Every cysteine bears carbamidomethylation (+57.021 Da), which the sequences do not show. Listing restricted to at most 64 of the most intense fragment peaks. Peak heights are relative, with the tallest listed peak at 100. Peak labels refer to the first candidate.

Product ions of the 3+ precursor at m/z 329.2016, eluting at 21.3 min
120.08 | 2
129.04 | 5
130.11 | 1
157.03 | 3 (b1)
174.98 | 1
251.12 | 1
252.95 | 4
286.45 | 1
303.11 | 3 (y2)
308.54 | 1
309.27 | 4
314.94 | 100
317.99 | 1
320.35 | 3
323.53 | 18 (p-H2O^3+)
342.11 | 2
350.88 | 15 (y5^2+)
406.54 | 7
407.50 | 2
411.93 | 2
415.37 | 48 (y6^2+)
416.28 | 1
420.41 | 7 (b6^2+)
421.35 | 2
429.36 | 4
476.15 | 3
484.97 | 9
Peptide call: (carb)-LERQIRK
Match probability: 85%
Could also be: another sequence or form (15%)
Bond coverage: 4 of 6; Protein: Ribosome hibernation promotion factor (yvyD, P28368); Organism: Bacillus subtilis; Neutral mass: 984.583 Da; Order not shown by the fragments: R3-I5

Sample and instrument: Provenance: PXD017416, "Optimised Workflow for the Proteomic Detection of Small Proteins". Sample species: Bacillus subtilis subsp. subtilis str. 168. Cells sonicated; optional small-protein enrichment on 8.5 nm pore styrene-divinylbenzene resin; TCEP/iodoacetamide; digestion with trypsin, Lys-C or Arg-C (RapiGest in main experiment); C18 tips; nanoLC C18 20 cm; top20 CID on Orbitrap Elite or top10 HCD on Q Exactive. The sample: strain: 168 trp+; material: cells; extract: Lys-C digest; method: LTQ Orbitrap Elite, CID. For digestion, trypsin was used. Fragmentation method: CID. The fragment scans are low resolution (about ±0.5 m/z).